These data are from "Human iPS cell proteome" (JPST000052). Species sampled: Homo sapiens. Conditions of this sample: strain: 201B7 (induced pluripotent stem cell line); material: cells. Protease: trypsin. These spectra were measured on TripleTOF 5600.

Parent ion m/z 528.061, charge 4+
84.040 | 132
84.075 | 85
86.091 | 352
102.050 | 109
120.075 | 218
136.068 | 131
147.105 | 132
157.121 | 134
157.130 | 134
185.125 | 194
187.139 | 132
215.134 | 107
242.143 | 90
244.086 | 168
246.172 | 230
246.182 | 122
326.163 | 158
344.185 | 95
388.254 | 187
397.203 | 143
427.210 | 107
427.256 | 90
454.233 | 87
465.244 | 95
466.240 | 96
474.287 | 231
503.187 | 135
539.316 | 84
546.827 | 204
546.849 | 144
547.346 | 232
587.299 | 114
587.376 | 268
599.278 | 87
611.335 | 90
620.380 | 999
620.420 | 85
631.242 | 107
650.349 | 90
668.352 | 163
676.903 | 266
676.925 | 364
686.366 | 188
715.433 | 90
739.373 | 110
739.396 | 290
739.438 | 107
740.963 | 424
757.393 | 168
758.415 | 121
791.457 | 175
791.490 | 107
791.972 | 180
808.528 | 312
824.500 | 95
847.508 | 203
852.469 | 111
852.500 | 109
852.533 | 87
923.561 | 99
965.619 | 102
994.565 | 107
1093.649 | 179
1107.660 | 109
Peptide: ALETLTGALFQRPPLIAAVK, very strong, 99%
Mods: none
Elemental formula: C98H165N25O26
Theoretical neutral mass: 2108.2358 Da
Explained intensity: 37%
Cleavages seen: 10 of 19
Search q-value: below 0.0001
Taxon: Homo sapiens
Precursor neutral mass: 2108.215 Da
Residues whose order the peaks leave open: A1-L2, E3-L5, Q11-R12, P13-I16, V19-K20
What each peak is: y2 = 246.182, y4 = 388.254, y8 = 808.528, y10++ = 546.849, y11++ = 620.380, y12++ = 676.925, y14++ = 740.963, y15++ = 791.490, b2 = 185.125, b7 = 686.366, b4-H2O = 397.203, b6-H2O = 611.335, b7-H2O = 668.352, b8-H2O = 739.396, b9-H2O = 852.469, b16-H2O++ = 852.500